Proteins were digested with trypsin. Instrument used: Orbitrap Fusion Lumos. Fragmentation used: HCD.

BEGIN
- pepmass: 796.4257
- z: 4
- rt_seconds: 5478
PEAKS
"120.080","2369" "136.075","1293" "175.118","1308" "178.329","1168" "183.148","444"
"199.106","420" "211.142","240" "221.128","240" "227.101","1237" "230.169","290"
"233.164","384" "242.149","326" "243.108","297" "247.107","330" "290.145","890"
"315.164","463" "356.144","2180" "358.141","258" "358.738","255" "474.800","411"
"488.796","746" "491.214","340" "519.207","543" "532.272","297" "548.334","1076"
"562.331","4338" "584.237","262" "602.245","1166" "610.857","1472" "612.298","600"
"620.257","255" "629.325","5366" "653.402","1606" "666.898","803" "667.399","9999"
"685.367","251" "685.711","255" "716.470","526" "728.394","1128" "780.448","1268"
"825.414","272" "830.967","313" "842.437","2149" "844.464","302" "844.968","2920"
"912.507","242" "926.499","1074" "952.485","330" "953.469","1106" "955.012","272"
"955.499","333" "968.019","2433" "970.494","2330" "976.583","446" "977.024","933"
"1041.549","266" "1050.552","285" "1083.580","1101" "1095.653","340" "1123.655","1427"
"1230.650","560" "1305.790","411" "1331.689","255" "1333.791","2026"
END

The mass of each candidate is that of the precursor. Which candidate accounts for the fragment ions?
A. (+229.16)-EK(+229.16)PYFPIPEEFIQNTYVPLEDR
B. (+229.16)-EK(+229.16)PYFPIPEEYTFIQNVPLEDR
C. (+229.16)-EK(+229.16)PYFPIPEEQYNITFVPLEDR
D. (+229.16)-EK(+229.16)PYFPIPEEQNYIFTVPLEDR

Candidate B. Matched b and y ion counts: 17 for A, 25 for B, 17 for C and 17 for D.

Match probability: 98%
Ions assigned:
* 175.118 = y1
* 290.145 = y2
* 532.272 = y4
* 629.325 = y5
* 315.164 = y5 2+
* 728.394 = y6
* 842.437 = y7
* 970.494 = y8
* 1083.580 = y9
* 1230.650 = y10
* 1331.689 = y11
* 716.470 = b2
* 358.738 = b2 2+
* 976.583 = b4
* 488.796 = b4 2+
* 1123.655 = b5
* 562.331 = b5 2+
* 610.857 = b6 2+
* 1333.791 = b7
* 667.399 = b7 2+
* 780.448 = b9 2+
* 844.968 = b10 2+
* 926.499 = b11 2+
* 977.024 = b12 2+
* 1050.552 = b13 2+
* 612.298 = y5-NH3
* 825.414 = y7-NH3
* 952.485 = y8-H2O
* 953.469 = y8-NH3
* 968.019 = b12-H2O 2+
* 1041.549 = b13-H2O 2+
* 1095.653 = a5
* 1305.790 = a7
* 183.148 = PI-CO internal
* 199.106 = PE-CO internal
* 211.142 = PI internal
* 227.101 = PE internal
* 242.149 = IQ internal
* 243.108 = QN internal
* 356.144 = PEE internal
* 519.207 = PEEY internal
* 620.257 = PEEYT internal
* 120.080 = immonium F
* 136.075 = immonium Y
* 230.169 = intact tag